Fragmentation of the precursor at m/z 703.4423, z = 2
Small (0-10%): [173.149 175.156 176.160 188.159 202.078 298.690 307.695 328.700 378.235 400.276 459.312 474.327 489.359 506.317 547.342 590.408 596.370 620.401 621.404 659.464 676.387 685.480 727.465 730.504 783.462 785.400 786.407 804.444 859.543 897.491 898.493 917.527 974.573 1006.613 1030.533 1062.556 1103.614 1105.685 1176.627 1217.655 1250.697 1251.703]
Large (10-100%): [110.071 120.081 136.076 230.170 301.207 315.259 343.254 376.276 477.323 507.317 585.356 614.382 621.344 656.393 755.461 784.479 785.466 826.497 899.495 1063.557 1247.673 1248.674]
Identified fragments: y1 at 376.276, y2 at 489.359, y4 at 659.464, y5 at 730.504, y6 at 859.543, y7 at 1006.613, y8 at 1105.685, b1 at 301.207, b2 at 400.276, b3 at 547.342, b4 at 676.387, b6 at 804.444, b7 at 917.527, imm. F at 120.081, cleaved tag at 230.170
Hits:
1. (tmt)-AVFEAGLLK(tmt) (99%)
Chemical formula: C61[13C]8H114N12[15N]2O16 | Precursor error: -3.3 ppm | Intensity explained: 31% | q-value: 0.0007 | Precursor neutral mass: 1404.870 Da | Peptide ends: one end was not made by the enzyme | Stretches of unproven order: none

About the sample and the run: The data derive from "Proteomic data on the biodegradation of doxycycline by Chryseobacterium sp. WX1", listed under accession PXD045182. Species: Chryseobacterium sp. P567. Experimental condition: strain: WX1; material: cells; time: 24 h; medium: doxycycline degradation medium. The digesting enzyme was trypsin. Fragmentation by HCD; spectra measured on Orbitrap Exploris 480.